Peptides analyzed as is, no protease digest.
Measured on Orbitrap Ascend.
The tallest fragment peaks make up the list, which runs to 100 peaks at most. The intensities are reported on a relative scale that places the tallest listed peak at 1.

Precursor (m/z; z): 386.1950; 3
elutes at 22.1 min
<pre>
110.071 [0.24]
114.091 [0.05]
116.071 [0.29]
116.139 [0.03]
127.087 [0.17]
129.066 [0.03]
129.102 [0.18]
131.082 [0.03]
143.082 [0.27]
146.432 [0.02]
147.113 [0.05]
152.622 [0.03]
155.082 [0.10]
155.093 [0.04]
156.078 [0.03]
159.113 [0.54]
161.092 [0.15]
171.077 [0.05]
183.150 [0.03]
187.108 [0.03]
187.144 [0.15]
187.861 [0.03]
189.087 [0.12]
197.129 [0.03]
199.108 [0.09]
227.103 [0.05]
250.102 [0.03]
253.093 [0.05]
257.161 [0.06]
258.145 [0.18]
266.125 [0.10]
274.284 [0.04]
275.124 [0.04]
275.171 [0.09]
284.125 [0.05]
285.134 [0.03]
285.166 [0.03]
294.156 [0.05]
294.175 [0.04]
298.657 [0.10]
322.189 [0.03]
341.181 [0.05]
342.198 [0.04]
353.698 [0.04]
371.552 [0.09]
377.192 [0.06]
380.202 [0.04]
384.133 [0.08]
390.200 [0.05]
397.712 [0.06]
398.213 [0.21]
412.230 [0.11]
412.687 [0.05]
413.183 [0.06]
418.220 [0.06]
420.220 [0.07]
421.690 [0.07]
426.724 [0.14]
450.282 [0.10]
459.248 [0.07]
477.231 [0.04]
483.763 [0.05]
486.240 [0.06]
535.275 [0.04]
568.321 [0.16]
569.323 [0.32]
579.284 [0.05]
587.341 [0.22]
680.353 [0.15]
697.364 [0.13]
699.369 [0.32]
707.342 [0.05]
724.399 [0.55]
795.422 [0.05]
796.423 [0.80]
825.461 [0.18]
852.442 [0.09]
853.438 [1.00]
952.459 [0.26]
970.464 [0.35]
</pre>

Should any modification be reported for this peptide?
Modifications to report: none.

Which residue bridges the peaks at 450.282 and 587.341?
The observed gap, 137.059, agrees with the residue mass of histidine (H), 137.059.

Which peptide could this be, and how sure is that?
SVMDHHFRK
Match probability: 0.99

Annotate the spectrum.
110.071: H immonium
129.102: y(1)-H2O
147.113: y(1)
159.113: a(2)
187.108: b(2)
294.175: y(4)++
384.133: internal MDH
420.220: y(6)++
450.282: y(3)
535.275: y(8)++
587.341: y(4)
724.399: y(5)
952.459: y(7)-H2O
970.464: y(7)

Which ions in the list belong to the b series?
b2.

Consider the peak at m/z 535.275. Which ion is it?
m/z 535.275 is identified as y(8)++, representing the last 8 residues (VMDHHFRK), charge 2+.

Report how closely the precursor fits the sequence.
That is an error of +2.1 ppm, since the calculated m/z is 386.1942.

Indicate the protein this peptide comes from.
SERPINE1 mRNA-binding protein 1 (SERBP1, Q8NC51), residues 338 to 346.